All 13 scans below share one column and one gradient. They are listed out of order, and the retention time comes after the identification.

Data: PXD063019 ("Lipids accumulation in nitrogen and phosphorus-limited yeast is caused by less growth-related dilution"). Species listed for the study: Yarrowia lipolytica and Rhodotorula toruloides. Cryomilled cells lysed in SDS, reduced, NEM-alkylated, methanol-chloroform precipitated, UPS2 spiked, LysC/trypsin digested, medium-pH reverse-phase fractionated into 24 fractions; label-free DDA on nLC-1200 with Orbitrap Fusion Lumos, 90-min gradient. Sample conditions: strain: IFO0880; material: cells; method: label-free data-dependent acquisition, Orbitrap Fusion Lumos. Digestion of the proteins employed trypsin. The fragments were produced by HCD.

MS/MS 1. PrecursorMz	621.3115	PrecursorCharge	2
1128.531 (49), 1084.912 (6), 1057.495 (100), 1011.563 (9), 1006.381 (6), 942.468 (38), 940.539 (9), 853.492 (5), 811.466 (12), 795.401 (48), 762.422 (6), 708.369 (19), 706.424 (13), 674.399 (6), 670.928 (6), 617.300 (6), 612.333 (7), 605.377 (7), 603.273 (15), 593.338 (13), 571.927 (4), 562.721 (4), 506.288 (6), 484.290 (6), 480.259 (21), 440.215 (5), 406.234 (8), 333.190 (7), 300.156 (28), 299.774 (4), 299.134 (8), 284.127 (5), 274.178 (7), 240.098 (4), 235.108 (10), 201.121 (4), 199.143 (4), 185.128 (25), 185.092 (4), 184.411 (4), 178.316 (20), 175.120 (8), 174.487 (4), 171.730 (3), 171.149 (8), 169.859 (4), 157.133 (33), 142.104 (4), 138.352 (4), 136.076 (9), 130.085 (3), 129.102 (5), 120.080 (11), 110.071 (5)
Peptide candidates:
1. IADFSDIFTGR (firm)
Fragment matches: y1 = 175.120, y3 = 333.190, y4 = 480.259, y5 = 593.338, y6 = 708.369, y7 = 795.401, y8 = 942.468, y9 = 1057.495, y10 = 1128.531, b2 = 185.128, b3 = 300.156, a2 = 157.133, internal FS = 235.108, imm(F) = 120.080
Eluted at 77.2 min

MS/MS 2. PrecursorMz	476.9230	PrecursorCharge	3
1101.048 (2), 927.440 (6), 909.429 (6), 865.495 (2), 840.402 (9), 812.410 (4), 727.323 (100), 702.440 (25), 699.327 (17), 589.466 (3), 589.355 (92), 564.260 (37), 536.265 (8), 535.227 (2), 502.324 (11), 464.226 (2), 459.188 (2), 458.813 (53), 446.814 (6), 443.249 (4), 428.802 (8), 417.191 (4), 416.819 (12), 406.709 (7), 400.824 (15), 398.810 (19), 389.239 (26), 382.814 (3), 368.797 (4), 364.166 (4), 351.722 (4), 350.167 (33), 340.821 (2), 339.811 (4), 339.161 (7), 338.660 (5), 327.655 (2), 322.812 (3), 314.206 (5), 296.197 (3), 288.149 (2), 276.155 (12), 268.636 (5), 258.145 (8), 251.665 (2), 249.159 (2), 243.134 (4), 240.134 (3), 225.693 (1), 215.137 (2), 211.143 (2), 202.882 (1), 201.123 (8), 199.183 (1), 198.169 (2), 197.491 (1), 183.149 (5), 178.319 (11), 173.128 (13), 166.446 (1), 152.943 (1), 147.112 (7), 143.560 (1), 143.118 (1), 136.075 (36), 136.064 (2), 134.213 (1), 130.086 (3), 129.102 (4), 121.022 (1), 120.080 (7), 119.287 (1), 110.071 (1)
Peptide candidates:
1. MREFYISILEK (firm)
Fragment matches: y1 = 147.112, y2 = 276.155, y3 = 389.239, y4 = 502.324, y4++ = 251.665, y5 = 589.355, y6 = 702.440, y6++ = 351.722, y7 = 865.495, b2 = 288.149, b3 = 417.191, b4 = 564.260, b5 = 727.323, b5++ = 364.166, b6 = 840.402, b7 = 927.440, b7++ = 464.226, y1-H2O = 129.102, y1-NH3 = 130.086, y2-H2O = 258.145, b2-NH3++ = 136.064, b7-H2O = 909.429, a4 = 536.265, a5 = 699.327, a6 = 812.410, internal IS-CO = 173.128, internal IS = 201.123, internal LE-CO = 215.137, internal LE = 243.134, internal ISI-H2O = 296.197, internal ISI = 314.206, internal SILE = 443.249, imm(F) = 120.080, imm(Y) = 136.075
Eluted at 69.2 min

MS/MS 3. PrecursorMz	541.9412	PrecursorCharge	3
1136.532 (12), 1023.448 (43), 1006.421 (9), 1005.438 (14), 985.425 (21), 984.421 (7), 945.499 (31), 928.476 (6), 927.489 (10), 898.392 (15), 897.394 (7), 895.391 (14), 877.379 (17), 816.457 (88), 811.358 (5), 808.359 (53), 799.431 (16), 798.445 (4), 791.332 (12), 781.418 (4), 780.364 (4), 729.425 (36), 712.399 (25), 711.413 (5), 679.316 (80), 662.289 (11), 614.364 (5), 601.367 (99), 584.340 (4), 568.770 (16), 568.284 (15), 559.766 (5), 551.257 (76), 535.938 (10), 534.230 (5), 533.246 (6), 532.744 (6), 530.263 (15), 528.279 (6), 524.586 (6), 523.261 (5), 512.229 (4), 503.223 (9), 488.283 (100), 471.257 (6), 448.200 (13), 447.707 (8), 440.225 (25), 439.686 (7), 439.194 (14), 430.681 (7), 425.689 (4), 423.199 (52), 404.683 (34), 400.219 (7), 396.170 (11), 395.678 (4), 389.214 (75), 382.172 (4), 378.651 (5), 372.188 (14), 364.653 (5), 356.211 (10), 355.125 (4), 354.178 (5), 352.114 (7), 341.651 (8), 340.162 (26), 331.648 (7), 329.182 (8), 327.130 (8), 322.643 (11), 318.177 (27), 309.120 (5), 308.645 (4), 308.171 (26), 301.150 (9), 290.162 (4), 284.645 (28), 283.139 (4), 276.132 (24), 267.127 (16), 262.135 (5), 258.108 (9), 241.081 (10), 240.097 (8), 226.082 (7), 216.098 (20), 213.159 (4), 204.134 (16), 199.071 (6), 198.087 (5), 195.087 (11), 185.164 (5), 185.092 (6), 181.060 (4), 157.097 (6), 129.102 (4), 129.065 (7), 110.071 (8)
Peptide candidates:
1. HGIDQQESQLVANGK (firm)
Fragment matches: y2 = 204.134, y3 = 318.177, y4 = 389.214, y5 = 488.283, y6 = 601.367, y7 = 729.425, y8 = 816.457, y9 = 945.499, b2 = 195.087, b3 = 308.171, b4 = 423.199, b5 = 551.257, b5++ = 276.132, b6 = 679.316, b6++ = 340.162, b7 = 808.359, b7++ = 404.683, b8 = 895.391, b8++ = 448.200, b9 = 1023.448, b9++ = 512.229, b10 = 1136.532, b10++ = 568.770, y1-H2O = 129.102, y3-NH3 = 301.150, y4-NH3 = 372.188, y5-NH3 = 471.257, y6-NH3 = 584.340, y7-NH3 = 712.399, y8-H2O = 798.445, y8-NH3 = 799.431, y8-NH3++ = 400.219, y9-H2O = 927.489, y9-NH3 = 928.476, y10-H2O++ = 528.279, b3-H2O = 290.162, b5-H2O = 533.246, b5-NH3 = 534.230, b5-H2O++ = 267.127, b6-NH3 = 662.289, b6-NH3++ = 331.648, b7-NH3 = 791.332, b7-H2O++ = 395.678, b7-NH3++ = 396.170, b8-H2O = 877.379, b8-H2O++ = 439.194, b8-NH3++ = 439.686, b9-H2O = 1005.438, b9-NH3 = 1006.421, b9-H2O++ = 503.223, b10-H2O++ = 559.766, a5 = 523.261, a7 = 780.364, parent-H2O+++ = 535.938, internal LV-CO = 185.164, internal SQ-H2O = 198.087, internal LV = 213.159, internal SQ = 216.098, internal QE-H2O = 240.097, internal QE = 258.108, internal SQL = 329.182, imm(H) = 110.071
Eluted at 29.6 min

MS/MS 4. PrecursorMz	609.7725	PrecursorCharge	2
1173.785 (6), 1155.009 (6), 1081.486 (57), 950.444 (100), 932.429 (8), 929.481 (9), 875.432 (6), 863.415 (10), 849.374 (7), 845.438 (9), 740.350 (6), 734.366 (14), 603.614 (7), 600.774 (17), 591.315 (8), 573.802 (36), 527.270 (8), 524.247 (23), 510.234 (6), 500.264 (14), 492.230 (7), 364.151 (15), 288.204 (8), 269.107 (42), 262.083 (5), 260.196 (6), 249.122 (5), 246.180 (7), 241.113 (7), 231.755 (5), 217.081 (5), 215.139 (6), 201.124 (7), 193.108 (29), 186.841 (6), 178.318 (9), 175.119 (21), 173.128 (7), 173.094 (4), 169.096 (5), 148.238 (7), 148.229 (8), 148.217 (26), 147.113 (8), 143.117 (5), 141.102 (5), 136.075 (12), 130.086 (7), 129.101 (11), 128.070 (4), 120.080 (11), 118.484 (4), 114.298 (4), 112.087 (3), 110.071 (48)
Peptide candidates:
1. HMSEWELMR (firm)
Fragment matches: y1 = 175.119, y5 = 734.366, y6 = 863.415, y7 = 950.444, y8 = 1081.486, b2 = 269.107, y7-H2O = 932.429, a2 = 241.113, parent-H2O++ = 600.774, internal SE = 217.081, imm(H) = 110.071, imm(R-NH3) = 112.087
Eluted at 50.0 min

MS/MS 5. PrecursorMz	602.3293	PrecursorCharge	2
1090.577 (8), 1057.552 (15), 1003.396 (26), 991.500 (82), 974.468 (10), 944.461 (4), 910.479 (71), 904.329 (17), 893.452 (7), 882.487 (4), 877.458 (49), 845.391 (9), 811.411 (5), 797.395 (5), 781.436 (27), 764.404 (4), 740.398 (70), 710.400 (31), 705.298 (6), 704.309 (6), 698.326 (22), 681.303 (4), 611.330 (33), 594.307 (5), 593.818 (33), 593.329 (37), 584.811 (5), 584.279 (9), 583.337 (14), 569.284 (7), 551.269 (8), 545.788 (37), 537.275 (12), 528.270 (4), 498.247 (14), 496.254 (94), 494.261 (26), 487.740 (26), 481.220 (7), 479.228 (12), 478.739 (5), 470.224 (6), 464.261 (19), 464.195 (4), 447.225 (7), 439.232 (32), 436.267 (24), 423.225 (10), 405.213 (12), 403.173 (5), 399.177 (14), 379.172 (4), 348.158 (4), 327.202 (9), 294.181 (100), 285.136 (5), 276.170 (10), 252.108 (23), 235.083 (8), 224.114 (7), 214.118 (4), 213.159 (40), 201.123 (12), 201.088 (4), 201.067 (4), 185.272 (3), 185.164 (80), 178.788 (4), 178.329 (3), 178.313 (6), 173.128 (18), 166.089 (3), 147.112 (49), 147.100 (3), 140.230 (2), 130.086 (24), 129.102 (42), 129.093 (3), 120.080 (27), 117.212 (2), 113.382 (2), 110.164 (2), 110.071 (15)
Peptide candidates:
1. LVNHFVAEFK (firm)
Fragment matches: y1 = 147.112, y2 = 294.181, y3 = 423.225, y4 = 494.261, y5 = 593.329, y6 = 740.398, y7 = 877.458, y7++ = 439.232, y8 = 991.500, y8++ = 496.254, y9 = 1090.577, y9++ = 545.788, b2 = 213.159, b3 = 327.202, b4 = 464.261, b5 = 611.330, b6 = 710.400, b7 = 781.436, b8 = 910.479, b9 = 1057.552, y1-H2O = 129.102, y1-NH3 = 130.086, y2-H2O = 276.170, y3-H2O = 405.213, y8-NH3 = 974.468, y8-NH3++ = 487.740, y9-NH3++ = 537.275, b5-NH3 = 594.307, b7-NH3 = 764.404, b8-NH3 = 893.452, b8-NH3++ = 447.225, a2 = 185.164, a4 = 436.267, a5 = 583.337, a8 = 882.487, parent-NH3++ = 593.818, internal AE = 201.088, internal VN = 214.118, internal NH-CO = 224.114, internal NH = 252.108, internal HF = 285.136, internal AEF = 348.158, internal NHF = 399.177, internal VNHF = 498.247, imm(H) = 110.071, imm(F) = 120.080
Eluted at 47.8 min

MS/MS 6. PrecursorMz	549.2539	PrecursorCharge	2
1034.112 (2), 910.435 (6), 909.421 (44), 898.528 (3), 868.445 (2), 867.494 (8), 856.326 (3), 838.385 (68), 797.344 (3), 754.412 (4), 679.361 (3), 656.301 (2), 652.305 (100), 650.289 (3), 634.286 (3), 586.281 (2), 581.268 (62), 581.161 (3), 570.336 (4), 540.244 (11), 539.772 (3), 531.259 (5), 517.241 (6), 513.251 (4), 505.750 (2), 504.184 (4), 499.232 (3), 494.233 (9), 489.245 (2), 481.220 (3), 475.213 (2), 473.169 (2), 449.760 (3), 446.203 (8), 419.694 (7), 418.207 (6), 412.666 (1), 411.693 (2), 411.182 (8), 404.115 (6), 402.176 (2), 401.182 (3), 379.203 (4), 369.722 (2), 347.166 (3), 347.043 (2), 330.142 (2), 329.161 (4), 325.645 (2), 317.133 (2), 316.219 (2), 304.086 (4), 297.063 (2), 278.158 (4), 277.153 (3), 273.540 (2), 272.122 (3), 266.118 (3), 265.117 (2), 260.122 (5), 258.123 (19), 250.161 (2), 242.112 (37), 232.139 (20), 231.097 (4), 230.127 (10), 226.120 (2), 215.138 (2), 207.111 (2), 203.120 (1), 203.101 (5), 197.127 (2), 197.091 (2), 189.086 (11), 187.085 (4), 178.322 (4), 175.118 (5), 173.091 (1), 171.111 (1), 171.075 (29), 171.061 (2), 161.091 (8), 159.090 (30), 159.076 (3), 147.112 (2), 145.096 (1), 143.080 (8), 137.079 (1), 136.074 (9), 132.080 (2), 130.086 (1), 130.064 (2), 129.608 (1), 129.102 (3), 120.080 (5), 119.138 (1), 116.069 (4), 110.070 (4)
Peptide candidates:
1. STAWASFDGR (firm)
Fragment matches: y1 = 175.118, y2 = 232.139, y3 = 347.166, y4 = 494.233, y5 = 581.268, y6 = 652.305, y7 = 838.385, y7++ = 419.694, y8 = 909.421, b2 = 189.086, b3 = 260.122, b4 = 446.203, b5 = 517.241, y3-H2O = 329.161, y3-NH3 = 330.142, y6-H2O = 634.286, y7-NH3++ = 411.182, b2-H2O = 171.075, b3-H2O = 242.112, b5-H2O = 499.232, a2 = 161.091, a4 = 418.207, a5 = 489.245, parent-H2O++ = 540.244, internal TA-CO = 145.096, internal AS = 159.076, internal TA = 173.091, internal AW-CO = 230.127, internal AW = 258.123, imm(F) = 120.080, imm(W) = 159.090
Eluted at 47.5 min

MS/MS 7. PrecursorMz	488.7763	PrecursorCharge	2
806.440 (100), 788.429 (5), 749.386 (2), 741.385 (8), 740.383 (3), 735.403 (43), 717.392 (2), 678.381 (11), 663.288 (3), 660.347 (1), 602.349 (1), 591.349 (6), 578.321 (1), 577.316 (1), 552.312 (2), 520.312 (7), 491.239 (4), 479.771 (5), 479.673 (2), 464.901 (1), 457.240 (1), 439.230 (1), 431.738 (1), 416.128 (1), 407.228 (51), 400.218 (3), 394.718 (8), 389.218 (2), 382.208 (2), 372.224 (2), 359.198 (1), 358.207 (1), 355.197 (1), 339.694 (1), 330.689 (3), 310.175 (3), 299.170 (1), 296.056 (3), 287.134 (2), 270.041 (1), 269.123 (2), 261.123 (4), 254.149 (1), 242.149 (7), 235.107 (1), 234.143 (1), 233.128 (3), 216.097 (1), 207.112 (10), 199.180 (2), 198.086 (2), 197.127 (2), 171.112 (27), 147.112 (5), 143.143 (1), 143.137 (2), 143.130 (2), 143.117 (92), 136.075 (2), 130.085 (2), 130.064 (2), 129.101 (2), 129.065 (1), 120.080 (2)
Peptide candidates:
1. GIAGSALPYK (firm)
Fragment matches: y1 = 147.112, y2 = 310.175, y3 = 407.228, y4 = 520.312, y5 = 591.349, y6 = 678.381, y6++ = 339.694, y7 = 735.403, y8 = 806.440, b2 = 171.112, b3 = 242.149, b4 = 299.170, b6 = 457.240, y1-H2O = 129.101, y1-NH3 = 130.085, y3-H2O = 389.218, y6-H2O++ = 330.689, y7-H2O = 717.392, y7-H2O++ = 359.198, y8-H2O = 788.429, y8-H2O++ = 394.718, b6-H2O = 439.230, b7-H2O = 552.312, a2 = 143.117, parent-H2O++ = 479.771, internal AG = 129.065, internal AGS-H2O = 198.086, internal AGS = 216.097, internal PY-CO = 233.128, internal PY = 261.123, internal AGSA = 287.134, imm(Y) = 136.075
Eluted at 42.2 min

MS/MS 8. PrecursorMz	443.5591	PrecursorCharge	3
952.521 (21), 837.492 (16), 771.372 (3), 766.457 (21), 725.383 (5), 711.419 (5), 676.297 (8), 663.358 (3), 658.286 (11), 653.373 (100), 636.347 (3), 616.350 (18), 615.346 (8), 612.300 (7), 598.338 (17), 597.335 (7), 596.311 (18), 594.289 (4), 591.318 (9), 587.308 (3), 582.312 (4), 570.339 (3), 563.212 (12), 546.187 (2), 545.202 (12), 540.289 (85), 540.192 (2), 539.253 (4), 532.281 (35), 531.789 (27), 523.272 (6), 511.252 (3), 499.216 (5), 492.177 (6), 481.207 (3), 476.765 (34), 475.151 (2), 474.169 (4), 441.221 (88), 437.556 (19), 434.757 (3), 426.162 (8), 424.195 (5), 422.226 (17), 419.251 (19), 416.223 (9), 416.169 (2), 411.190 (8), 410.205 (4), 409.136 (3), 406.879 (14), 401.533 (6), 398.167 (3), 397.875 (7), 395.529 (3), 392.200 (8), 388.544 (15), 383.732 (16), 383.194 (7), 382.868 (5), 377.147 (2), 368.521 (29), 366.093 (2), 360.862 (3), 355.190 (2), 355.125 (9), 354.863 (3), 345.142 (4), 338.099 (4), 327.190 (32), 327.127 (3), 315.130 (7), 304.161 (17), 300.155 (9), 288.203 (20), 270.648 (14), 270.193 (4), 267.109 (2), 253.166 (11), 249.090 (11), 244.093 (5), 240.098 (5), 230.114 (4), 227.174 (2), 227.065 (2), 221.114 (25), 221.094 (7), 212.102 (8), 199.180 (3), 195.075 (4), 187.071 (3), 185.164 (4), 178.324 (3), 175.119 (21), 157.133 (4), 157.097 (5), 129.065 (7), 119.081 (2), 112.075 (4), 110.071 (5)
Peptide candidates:
1. M[Oxidation]TQDAILVHER (firm)
Fragment matches: y1 = 175.119, y2 = 304.161, y3 = 441.221, y3++ = 221.114, y4 = 540.289, y4++ = 270.648, y5 = 653.373, y5++ = 327.190, y6 = 766.457, y6++ = 383.732, y7 = 837.492, y7++ = 419.251, y8 = 952.521, y8++ = 476.765, y9+++ = 360.862, y10++ = 591.318, b2 = 249.090, b3 = 377.147, b4 = 492.177, b5 = 563.212, b6 = 676.297, y3-NH3 = 424.195, y5-NH3 = 636.347, y9-H2O++ = 531.789, y9-NH3++ = 532.281, y10-H2O++ = 582.312, b4-H2O = 474.169, b4-NH3 = 475.151, b5-CH4SO = 499.216, b5-H2O = 545.202, b5-NH3 = 546.187, b6-CH4SO = 612.300, b6-H2O = 658.286, b7-CH4SO = 725.383, b7-H2O = 771.372, a2 = 221.094, parent-CH4SO+++ = 422.226, parent-H2O+++ = 437.556, internal DA = 187.071, internal IL-CO = 199.180, internal TQ-H2O = 212.102, internal IL = 227.174, internal TQ = 230.114, internal QD = 244.093, internal HE = 267.109, internal DAI = 300.155, internal QDA = 315.130, internal TQD-H2O = 327.127, internal TQD = 345.142, imm(H) = 110.071
Eluted at 30.9 min

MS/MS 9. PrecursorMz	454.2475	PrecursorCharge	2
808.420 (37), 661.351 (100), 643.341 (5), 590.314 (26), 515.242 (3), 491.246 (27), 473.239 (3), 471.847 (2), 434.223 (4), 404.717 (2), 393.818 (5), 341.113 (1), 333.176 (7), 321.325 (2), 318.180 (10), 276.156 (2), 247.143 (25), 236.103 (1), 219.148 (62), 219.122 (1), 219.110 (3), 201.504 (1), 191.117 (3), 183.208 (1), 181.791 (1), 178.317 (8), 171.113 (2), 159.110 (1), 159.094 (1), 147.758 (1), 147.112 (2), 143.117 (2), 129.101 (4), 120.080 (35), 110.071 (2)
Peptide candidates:
1. VFAVGTGEK (firm)
Fragment matches: y1 = 147.112, y2 = 276.156, y3 = 333.176, y4 = 434.223, y5 = 491.246, y6 = 590.314, y7 = 661.351, y8 = 808.420, y8++ = 404.717, b2 = 247.143, b3 = 318.180, y1-H2O = 129.101, y5-H2O = 473.239, y7-H2O = 643.341, a2 = 219.148, internal AV-CO = 143.117, internal AV = 171.113, internal FA-CO = 191.117, internal FA = 219.110, imm(F) = 120.080
Eluted at 32.5 min

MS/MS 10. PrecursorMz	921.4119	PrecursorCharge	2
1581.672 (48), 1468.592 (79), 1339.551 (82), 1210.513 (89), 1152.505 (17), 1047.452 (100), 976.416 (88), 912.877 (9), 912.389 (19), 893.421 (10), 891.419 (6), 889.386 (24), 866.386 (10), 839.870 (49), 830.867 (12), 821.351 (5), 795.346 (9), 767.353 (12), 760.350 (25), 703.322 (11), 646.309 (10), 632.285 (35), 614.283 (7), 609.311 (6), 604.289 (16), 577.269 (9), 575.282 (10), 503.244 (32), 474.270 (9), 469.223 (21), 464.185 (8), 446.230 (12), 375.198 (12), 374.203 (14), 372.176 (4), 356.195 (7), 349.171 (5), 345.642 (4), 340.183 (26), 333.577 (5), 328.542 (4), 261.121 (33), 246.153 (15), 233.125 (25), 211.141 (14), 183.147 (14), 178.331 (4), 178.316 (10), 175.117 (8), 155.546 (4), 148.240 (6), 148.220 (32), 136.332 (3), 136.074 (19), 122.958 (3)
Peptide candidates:
1. YPLEEYASENAEAEAR (firm)
Fragment matches: y1 = 175.117, y2 = 246.153, y3 = 375.198, y4 = 446.230, y6 = 646.309, y7 = 760.350, y8 = 889.386, y9 = 976.416, y10 = 1047.452, y11 = 1210.513, y12 = 1339.551, y13 = 1468.592, y14 = 1581.672, y15++ = 839.870, b2 = 261.121, b3 = 374.203, b4 = 503.244, b5 = 632.285, b6 = 795.346, b7 = 866.386, y15-H2O++ = 830.867, b3-H2O = 356.195, b5-H2O = 614.283, a2 = 233.125, a5 = 604.289, a6 = 767.353, parent-H2O++ = 912.389, parent-NH3++ = 912.877, internal PL-CO = 183.147, internal PL = 211.141, internal PLE = 340.183, internal PLEE = 469.223, internal PLEEYA = 703.322, imm(Y) = 136.074
Eluted at 50.1 min

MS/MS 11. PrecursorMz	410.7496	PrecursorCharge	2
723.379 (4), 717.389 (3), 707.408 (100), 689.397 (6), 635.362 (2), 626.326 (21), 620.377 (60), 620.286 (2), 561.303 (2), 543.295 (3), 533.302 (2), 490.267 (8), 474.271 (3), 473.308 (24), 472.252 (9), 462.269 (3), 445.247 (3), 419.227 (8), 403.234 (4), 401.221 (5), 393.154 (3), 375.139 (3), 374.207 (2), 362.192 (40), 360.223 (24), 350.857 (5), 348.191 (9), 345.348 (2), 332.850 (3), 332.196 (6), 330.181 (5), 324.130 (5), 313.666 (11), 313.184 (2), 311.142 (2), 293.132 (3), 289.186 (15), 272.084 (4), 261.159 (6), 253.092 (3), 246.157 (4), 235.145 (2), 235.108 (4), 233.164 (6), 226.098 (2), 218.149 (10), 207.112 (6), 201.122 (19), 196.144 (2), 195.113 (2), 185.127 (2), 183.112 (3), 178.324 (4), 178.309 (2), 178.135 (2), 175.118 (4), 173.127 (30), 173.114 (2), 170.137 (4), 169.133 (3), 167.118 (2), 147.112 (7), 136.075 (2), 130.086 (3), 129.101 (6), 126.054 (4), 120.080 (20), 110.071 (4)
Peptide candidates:
1. ISFLAAAK (firm)
Fragment matches: y1 = 147.112, y2 = 218.149, y3 = 289.186, y4 = 360.223, y5 = 473.308, y6 = 620.377, y7 = 707.408, b2 = 201.122, b3 = 348.191, y1-H2O = 129.101, y1-NH3 = 130.086, y7-H2O = 689.397, b2-H2O = 183.112, b3-H2O = 330.181, a2 = 173.127, internal LA = 185.127, internal SF-CO = 207.112, internal FL-CO = 233.164, internal SF = 235.108, internal FL = 261.159, internal FLA = 332.196, internal FLAA = 403.234, internal SFLA = 419.227, imm(F) = 120.080
Eluted at 51.2 min

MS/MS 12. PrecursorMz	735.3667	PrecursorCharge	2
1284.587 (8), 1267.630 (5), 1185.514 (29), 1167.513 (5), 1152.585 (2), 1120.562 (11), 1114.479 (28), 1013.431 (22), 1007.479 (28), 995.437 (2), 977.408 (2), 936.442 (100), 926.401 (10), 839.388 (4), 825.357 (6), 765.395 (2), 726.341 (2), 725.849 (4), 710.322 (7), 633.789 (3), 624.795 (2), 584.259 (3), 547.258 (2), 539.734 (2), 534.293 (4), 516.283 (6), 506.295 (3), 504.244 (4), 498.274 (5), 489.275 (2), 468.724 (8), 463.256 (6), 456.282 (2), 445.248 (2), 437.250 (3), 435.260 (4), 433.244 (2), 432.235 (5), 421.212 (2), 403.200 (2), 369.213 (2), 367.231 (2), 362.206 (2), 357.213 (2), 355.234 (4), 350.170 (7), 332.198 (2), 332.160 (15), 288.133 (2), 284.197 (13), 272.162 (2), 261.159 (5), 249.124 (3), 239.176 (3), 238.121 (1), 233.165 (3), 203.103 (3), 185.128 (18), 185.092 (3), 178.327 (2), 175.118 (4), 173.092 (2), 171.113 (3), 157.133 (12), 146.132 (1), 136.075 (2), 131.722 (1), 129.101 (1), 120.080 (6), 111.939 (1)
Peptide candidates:
1. TTFLAPGTEDYVR (firm)
Fragment matches: y1 = 175.118, y3 = 437.250, y7 = 839.388, y8 = 936.442, y8++ = 468.724, y9 = 1007.479, y9++ = 504.244, y10 = 1120.562, y11 = 1267.630, b2 = 203.103, b3 = 350.170, b4 = 463.256, b5 = 534.293, b2-H2O = 185.092, b3-H2O = 332.160, b4-H2O = 445.248, b5-H2O = 516.283, a4 = 435.260, a5 = 506.295, internal LA-CO = 157.133, internal LA = 185.128, internal FL-CO = 233.165, internal TF = 249.124, internal FL = 261.159, internal FLA = 332.198, internal TFL = 362.206, internal TFLA = 433.244, imm(F) = 120.080, imm(Y) = 136.075
Eluted at 57.3 min

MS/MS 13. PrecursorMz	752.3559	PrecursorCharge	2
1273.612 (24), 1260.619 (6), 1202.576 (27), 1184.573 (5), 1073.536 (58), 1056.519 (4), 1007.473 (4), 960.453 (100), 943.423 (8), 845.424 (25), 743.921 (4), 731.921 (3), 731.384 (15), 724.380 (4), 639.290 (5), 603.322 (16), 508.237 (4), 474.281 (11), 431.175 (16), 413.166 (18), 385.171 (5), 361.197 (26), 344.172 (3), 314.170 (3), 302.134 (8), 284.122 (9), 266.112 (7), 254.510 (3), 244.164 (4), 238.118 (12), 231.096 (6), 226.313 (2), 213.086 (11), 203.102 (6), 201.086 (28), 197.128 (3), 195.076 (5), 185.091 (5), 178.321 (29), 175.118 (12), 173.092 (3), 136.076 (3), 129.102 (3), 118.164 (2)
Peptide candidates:
1. ETAEIDNQEIWR (firm)
Fragment matches: y1 = 175.118, y2 = 361.197, y3 = 474.281, y4 = 603.322, y5 = 731.384, y6 = 845.424, y7 = 960.453, y8 = 1073.536, y9 = 1202.576, y10 = 1273.612, b2 = 231.096, b3 = 302.134, b4 = 431.175, y2-NH3 = 344.172, y7-NH3 = 943.423, y9-H2O = 1184.573, b2-H2O = 213.086, b3-H2O = 284.122, b4-H2O = 413.166, a2 = 203.102, internal TA = 173.092, internal AE = 201.086, internal AEI = 314.170
Eluted at 64.7 min